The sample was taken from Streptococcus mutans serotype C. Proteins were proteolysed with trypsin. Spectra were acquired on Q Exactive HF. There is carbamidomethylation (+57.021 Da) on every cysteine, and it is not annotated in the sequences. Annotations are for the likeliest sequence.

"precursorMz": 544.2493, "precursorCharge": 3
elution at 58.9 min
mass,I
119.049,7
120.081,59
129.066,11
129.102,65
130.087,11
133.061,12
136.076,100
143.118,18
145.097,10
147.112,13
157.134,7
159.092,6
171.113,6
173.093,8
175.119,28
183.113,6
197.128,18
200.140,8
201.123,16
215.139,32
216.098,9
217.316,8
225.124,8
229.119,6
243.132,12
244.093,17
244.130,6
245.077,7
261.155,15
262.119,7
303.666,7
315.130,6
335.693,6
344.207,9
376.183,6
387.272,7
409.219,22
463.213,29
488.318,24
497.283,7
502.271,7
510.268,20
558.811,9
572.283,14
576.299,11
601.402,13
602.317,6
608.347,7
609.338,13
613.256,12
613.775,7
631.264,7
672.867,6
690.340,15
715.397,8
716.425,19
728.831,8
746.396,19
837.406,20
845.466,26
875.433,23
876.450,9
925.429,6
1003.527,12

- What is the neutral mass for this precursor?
  From (m/z − 1.00728) × 3 we get 1629.726 Da.

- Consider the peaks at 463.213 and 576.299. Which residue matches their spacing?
  The difference is 113.086, which corresponds to leucine or isoleucine (L/I), residue mass 113.084.

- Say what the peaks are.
  m/z 120.081: imm F
m/z 129.102: y_1-H2O
m/z 130.087: y_1-NH3
m/z 136.076: imm Y
m/z 147.112: y_1
m/z 216.098: a_2
m/z 244.093: b_2
m/z 244.130: y_2-NH3
m/z 261.155: y_2
m/z 315.130: b_3
m/z 376.183: y_3
m/z 463.213: y_4
m/z 576.299: y_5
m/z 613.256: b_6-H2O
m/z 631.264: b_6
m/z 690.340: y_6
m/z 837.406: y_7

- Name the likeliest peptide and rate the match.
  DQATNTYFNISDNK (99%)
Probably co-isolated: EIEDITLVR (2+, m/z 544.30): y_1 175.119, b_2 243.132, y_3 387.272, y_4 488.318, y_5 601.402, y_6 716.425, y_7 845.466